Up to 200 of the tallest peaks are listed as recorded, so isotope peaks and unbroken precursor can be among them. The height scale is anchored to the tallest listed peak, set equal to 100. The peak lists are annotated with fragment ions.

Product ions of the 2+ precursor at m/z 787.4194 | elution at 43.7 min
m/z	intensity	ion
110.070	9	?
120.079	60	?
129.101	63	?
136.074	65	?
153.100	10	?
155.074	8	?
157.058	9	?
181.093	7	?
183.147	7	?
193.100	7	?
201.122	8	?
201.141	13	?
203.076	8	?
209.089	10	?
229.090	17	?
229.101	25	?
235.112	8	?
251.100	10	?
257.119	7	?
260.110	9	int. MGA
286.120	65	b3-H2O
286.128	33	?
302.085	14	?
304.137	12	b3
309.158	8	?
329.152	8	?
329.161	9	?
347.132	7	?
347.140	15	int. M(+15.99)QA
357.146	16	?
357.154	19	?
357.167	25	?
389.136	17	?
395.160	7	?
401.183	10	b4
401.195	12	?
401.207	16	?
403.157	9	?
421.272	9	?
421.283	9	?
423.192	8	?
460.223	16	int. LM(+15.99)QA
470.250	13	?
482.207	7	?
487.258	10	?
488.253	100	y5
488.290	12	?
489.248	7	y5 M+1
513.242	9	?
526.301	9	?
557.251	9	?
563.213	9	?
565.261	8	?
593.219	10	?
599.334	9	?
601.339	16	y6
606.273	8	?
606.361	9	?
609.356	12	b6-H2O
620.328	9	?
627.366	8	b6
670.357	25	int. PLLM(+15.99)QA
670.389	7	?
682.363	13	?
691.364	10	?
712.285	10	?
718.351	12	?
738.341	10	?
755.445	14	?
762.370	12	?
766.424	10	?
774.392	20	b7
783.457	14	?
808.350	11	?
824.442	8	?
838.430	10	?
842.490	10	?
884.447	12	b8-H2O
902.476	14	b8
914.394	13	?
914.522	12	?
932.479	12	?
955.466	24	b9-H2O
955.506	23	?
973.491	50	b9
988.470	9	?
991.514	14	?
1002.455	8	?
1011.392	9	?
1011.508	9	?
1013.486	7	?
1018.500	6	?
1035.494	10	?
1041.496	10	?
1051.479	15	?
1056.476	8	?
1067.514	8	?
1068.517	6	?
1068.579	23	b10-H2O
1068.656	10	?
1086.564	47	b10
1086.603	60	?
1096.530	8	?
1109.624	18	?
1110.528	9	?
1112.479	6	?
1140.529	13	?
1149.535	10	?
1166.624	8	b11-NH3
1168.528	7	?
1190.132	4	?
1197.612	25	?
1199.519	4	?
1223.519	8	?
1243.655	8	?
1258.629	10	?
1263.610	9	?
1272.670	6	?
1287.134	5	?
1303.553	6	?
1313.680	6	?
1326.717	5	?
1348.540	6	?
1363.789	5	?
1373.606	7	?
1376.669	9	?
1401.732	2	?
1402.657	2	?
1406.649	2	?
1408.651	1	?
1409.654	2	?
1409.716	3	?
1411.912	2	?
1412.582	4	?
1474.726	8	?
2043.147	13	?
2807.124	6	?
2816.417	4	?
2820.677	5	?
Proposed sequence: MATPLLM(+15.99)QALPMGAL 99%
Chemical formula: C69H120N16O19S3
Calculated mass: 1572.8078 Da
Explained intensity: 27%
Backbone bonds with an ion: 7 of 14
From protein: HLA class II histocompatibility antigen gamma chain (CD74, P04233)
Protein's organism: Homo sapiens

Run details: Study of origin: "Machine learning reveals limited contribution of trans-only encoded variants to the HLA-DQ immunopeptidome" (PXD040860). Sample species: Homo sapiens. Sample details: run type: fraction series; strain: IHW09093; material: HLA-homozygous B lymphoblastoid cells; medium: RPMI with 15% fetal bovine serum and sodium pyruvate; extract: HLA-DQ-bound peptides (SPVL3 antibody affinity eluate); fraction: RP-HPLC fraction 29. Which protease was used? None; the peptides were measured undigested. Source instrument: TripleTOF 5600.